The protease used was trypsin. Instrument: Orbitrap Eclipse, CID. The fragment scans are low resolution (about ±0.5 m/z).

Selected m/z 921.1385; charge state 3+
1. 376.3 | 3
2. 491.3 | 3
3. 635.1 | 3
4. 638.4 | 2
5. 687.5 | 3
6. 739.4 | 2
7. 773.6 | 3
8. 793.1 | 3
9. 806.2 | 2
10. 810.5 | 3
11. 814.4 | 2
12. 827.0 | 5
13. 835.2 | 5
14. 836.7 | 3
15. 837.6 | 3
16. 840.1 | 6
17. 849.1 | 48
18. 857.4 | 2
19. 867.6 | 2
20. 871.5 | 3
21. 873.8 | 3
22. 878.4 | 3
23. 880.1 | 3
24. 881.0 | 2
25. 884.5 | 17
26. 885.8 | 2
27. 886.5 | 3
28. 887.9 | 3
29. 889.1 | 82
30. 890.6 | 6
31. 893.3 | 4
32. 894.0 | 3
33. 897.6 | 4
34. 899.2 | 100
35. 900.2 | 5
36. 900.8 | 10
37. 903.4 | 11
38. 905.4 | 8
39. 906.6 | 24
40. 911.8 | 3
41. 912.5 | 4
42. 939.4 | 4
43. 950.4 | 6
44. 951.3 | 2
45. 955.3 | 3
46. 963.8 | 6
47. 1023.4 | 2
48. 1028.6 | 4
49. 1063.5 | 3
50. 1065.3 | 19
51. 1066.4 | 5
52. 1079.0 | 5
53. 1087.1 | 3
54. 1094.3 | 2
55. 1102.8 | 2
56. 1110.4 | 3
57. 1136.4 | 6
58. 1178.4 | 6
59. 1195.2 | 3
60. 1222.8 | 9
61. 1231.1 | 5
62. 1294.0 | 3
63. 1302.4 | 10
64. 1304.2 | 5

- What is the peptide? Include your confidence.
  [TMT6plex]-AW[Trp->Kynurenin]NTEDDLPVYLARPGSAAQTPR, probable

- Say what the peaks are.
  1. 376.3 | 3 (n/a)
2. 491.3 | 3 (b2)
3. 635.1 | 3 (n/a)
4. 638.4 | 2 (n/a)
5. 687.5 | 3 (n/a)
6. 739.4 | 2 (n/a)
7. 773.6 | 3 (n/a)
8. 793.1 | 3 (n/a)
9. 806.2 | 2 (n/a)
10. 810.5 | 3 (n/a)
11. 814.4 | 2 (n/a)
12. 827.0 | 5 (n/a)
13. 835.2 | 5 (n/a)
14. 836.7 | 3 (n/a)
15. 837.6 | 3 (n/a)
16. 840.1 | 6 (n/a)
17. 849.1 | 48 (y16(2+))
18. 857.4 | 2 (n/a)
19. 867.6 | 2 (n/a)
20. 871.5 | 3 (n/a)
21. 873.8 | 3 (n/a)
22. 878.4 | 3 (n/a)
23. 880.1 | 3 (n/a)
24. 881.0 | 2 (n/a)
25. 884.5 | 17 (y9)
26. 885.8 | 2 (n/a)
27. 886.5 | 3 (n/a)
28. 887.9 | 3 (n/a)
29. 889.1 | 82 (n/a)
30. 890.6 | 6 (n/a)
31. 893.3 | 4 (n/a)
32. 894.0 | 3 (n/a)
33. 897.6 | 4 (n/a)
34. 899.2 | 100 (n/a)
35. 900.2 | 5 (n/a)
36. 900.8 | 10 (n/a)
37. 903.4 | 11 (n/a)
38. 905.4 | 8 (n/a)
39. 906.6 | 24 (y17(2+))
40. 911.8 | 3 (n/a)
41. 912.5 | 4 (n/a)
42. 939.4 | 4 (b14(2+))
43. 950.4 | 6 (b6)
44. 951.3 | 2 (b6 M+1)
45. 955.3 | 3 (n/a)
46. 963.8 | 6 (n/a)
47. 1023.4 | 2 (n/a)
48. 1028.6 | 4 (y19(2+))
49. 1063.5 | 3 (n/a)
50. 1065.3 | 19 (b7)
51. 1066.4 | 5 (b7 M+1)
52. 1079.0 | 5 (y20(2+))
53. 1087.1 | 3 (n/a)
54. 1094.3 | 2 (n/a)
55. 1102.8 | 2 (n/a)
56. 1110.4 | 3 (n/a)
57. 1136.4 | 6 (n/a)
58. 1178.4 | 6 (b8)
59. 1195.2 | 3 (n/a)
60. 1222.8 | 9 (n/a)
61. 1231.1 | 5 (y22(2+))
62. 1294.0 | 3 (n/a)
63. 1302.4 | 10 (n/a)
64. 1304.2 | 5 (n/a)

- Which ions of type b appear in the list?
  b2, b6, b7, b8 and b14.

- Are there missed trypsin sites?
  No site was missed.

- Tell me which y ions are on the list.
  y9, y16, y17, y19, y20 and y22.

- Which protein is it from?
  Dihydropyrimidinase-related protein 1 (Crmp1, Q6P1J1), residues 7 to 29.